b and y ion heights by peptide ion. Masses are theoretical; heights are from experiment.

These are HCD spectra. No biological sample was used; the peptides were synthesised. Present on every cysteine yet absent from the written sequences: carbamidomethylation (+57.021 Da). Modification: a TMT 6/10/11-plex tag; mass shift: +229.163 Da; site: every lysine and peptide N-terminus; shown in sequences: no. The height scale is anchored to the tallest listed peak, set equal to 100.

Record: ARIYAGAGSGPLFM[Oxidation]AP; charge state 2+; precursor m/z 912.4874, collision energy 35
116.071(13) [y1]
187.108(13) [y2]
301.207(2) [b1]
334.143(3) [y3]
457.308(4) [b2]
495.290(3) [b8^2+]
538.806(5) [b9^2+]
567.317(46) [b10^2+]
615.843(32) [b11^2+]
672.385(100) [b12^2+]
733.456(3) [b4]
745.919(71) [b13^2+]
748.370(3) [y7]
819.437(28) [b14^2+]
854.956(8) [b15^2+]
932.552(6) [b7]
989.573(4) [b8]
1076.605(6) [b9]
1133.626(25) [b10]
1343.763(15) [b12]
1490.832(5) [b13]

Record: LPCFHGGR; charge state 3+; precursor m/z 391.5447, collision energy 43
175.119(18) [y1]
213.614(8) [y4^2+]
232.140(3) [y2]
289.162(41) [y3]
343.254(100) [b1]
426.221(16) [y4]
440.307(5) [b2]
573.289(4) [y5]
600.338(6) [b3]
733.320(3) [y6]

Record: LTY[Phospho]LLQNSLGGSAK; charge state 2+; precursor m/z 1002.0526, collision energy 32
343.254(35) [b1]
376.276(35) [y1]
444.302(15) [b2]
447.313(14) [y2]
534.345(10) [y3]
591.366(15) [y4]
648.388(39) [y5]
687.332(14) [b3]
761.472(14) [y6]
800.416(24) [b4]
848.504(23) [y7]
913.500(25) [b5]
962.547(100) [y8]
1041.558(16) [b6]
1090.605(20) [y9]
1155.601(10) [b7]
1203.689(14) [y10]
1242.633(3) [b8]
1316.774(6) [y11]
1355.717(2) [b9]
1412.739(3) [b10]
1469.760(2) [b11]
1559.803(2) [y12]
1627.829(2) [b13]
1660.851(7) [y13]

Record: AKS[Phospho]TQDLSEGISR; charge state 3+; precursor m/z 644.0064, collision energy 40
175.119(100) [y1]
262.151(14) [y2]
301.207(25) [b1]
329.736(16) [b2^2+]
432.257(69) [y4]
561.299(11) [y5]
585.302(7) [b6^2+]
648.331(29) [y6]
761.415(66) [y7]
876.442(17) [y8]
878.450(4) [b12^2+]
1004.501(8) [y9]
1105.548(7) [y10]

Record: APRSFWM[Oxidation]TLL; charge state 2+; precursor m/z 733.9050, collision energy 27
132.102(1) [y1]
245.186(6) [y2]
301.207(18) [b1]
346.234(2) [y3]
487.774(3) [b6^2+]
554.361(3) [b3]
561.292(9) [b7^2+]
611.816(29) [b8^2+]
668.358(100) [b9^2+]
974.541(3) [b6]
1121.576(2) [b7]
1166.603(8) [y9]

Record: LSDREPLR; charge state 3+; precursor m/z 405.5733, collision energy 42
175.119(100) [y1]
193.132(5) [y3^2+]
288.203(16) [y2]
335.703(21) [y5^2+]
343.254(30) [b1]
351.211(35) [b4^2+]
385.256(73) [y3]
393.217(2) [y6^2+]
415.732(16) [b5^2+]
430.286(19) [b2]
436.733(9) [y7^2+]
464.258(10) [b6^2+]
514.298(16) [y4]
545.313(41) [b3]
785.426(3) [y6]

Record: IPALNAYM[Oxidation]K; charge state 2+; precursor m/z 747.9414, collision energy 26
343.254(100) [b1]
376.276(5) [y1]
511.344(3) [b3]
523.311(4) [y2]
576.818(26) [y8^2+]
624.428(4) [b4]
686.374(4) [y3]
738.471(3) [b5]
757.412(3) [y4]
809.508(3) [b6]
871.455(6) [y5]
972.572(2) [b7]
984.539(2) [y6]
1055.576(2) [y7]
1152.628(73) [y8]